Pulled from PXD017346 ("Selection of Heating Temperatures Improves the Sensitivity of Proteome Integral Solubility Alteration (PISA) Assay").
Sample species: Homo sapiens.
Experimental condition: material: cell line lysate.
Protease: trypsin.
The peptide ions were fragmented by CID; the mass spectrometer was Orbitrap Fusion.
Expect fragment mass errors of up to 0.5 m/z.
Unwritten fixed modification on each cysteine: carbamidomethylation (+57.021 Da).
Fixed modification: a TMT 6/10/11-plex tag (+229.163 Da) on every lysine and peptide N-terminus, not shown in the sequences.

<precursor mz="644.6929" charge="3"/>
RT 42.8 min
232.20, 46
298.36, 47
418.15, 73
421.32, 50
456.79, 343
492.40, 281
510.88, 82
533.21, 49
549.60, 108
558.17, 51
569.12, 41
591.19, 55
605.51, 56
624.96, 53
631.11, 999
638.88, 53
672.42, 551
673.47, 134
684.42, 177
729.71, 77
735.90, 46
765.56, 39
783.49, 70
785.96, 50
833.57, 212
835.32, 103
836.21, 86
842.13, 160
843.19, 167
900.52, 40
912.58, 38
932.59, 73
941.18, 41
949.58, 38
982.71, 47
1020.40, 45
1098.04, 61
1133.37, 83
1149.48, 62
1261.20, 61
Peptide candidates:
* IIEVVEANYPETLGR, 99%
Mods: only the fixed ones
Monoisotopic mass: 1931.0567 Da
Error: +0.1 ppm
Share of listed intensity explained: 71%
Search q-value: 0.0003
Protein's organism: Homo sapiens
Peak annotations: 631.11 [b9++]; 672.42 [y6+]; 456.79 [b6++]; 492.40 [b7++]; 684.42 [b4+]; 842.13 [b13-H2O++]; 673.47 [y6+ isotope]; 549.60 [b8++]; 835.32 [y7+]; 510.88 [y9++]; 418.15 [y7++]; 783.49 [b5+]; 1149.48 [y10+]; 638.88 [precursor-H2O+++]; 624.96 [y11++]; 232.20 [y2+]; 1020.40 [y9+]; 765.56 [b5-H2O+]; 949.58 [y8+]; 912.58 [b6+]